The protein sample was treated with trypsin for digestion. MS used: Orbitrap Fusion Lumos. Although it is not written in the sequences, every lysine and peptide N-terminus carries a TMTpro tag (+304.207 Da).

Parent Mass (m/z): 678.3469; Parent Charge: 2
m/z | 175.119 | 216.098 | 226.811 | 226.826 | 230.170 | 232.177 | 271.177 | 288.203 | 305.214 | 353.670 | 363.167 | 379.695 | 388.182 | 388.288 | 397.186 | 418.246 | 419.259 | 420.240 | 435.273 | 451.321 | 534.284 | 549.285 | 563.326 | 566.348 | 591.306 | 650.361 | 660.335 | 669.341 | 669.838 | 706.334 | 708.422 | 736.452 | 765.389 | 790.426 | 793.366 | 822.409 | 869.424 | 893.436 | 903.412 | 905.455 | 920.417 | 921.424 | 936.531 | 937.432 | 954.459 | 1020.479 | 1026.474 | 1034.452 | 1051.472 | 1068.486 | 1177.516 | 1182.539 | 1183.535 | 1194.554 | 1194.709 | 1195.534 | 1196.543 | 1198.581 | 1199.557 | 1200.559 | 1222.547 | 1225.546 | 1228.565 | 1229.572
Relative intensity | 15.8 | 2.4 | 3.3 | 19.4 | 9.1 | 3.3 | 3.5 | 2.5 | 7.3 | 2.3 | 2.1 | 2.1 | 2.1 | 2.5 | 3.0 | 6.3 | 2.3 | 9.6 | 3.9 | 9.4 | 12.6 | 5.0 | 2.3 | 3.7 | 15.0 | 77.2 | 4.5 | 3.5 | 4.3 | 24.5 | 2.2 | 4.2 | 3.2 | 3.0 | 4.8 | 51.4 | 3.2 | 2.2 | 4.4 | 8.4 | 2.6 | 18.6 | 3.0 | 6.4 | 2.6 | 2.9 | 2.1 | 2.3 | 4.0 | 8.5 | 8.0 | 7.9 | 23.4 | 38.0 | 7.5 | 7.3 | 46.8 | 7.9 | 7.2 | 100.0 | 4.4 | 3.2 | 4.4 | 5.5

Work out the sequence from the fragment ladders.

The precursor ion at m/z 678.3469 carries charge 2+, so its neutral mass is 1354.679 Da.

y ions in order from the C-terminus, measured from water plus a proton (19.018):
y1 175.119: +156.101 = R
y2 288.203: +113.084 = L/I
y3 435.273: +147.070 = F
y4 563.326: +128.053 = Q
y5 650.361: +87.035 = S
y6 765.389: +115.028 = D
y7 822.409: +57.020 = G
y8 937.432: +115.023 = D
The whole peptide (MH+) lies 418.25 above the last y ion, matching N with the terminal +304.21

For the b series, read from the N-terminus and start from a proton (1.007):
b1 419.259: +418.252 = N with the terminal +304.21
b2 534.284: +115.025 = D
b3 591.306: +57.022 = G
b4 706.334: +115.028 = D
b5 793.366: +87.032 = S
b6 921.424: +128.058 = Q
b7 1068.486: +147.062 = F
Last b -> MH+ - H2O (whole peptide): 269.19 = perhaps L/I + R (order unknown)

The match is NDGDSQFIR (calculated mass 1354.680 Da). Telling L from I takes more than these masses.

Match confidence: confident, 99%
Ions assigned: 175.119 y1 | 288.203 y2 | 435.273 y3 | 563.326 y4 | 650.361 y5 | 765.389 y6 | 822.409 y7 | 937.432 y8 | 419.259 b1 | 534.284 b2 | 591.306 b3 | 706.334 b4 | 793.366 b5 | 921.424 b6 | 1068.486 b7 | 271.177 y2-NH3 | 418.246 y3-NH3 | 920.417 y8-NH3 | 903.412 b6-H2O | 1051.472 b7-NH3 | 669.341 parent-H2O^2 | 669.838 parent-NH3^2 | 216.098 internal SQ | 363.167 internal SQF | 305.214 intact tag